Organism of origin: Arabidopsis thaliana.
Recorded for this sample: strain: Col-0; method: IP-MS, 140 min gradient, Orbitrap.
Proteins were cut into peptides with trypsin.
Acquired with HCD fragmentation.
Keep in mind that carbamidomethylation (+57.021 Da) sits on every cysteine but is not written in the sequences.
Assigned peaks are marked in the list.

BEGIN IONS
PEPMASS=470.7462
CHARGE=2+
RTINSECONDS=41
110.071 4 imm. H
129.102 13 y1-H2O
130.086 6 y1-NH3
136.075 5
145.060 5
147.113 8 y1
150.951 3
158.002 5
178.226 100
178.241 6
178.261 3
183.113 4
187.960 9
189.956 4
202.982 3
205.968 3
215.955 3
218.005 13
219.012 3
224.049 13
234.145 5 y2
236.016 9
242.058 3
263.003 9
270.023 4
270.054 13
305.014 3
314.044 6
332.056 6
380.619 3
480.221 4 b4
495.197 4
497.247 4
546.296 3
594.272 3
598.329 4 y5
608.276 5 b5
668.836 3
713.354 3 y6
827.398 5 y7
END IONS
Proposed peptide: LNDHQVSK
Conf.: 0.90
Modified residues: none; Formula: C39H65N13O14; Mass error: +0.5 ppm; Measured neutral mass: 939.478 Da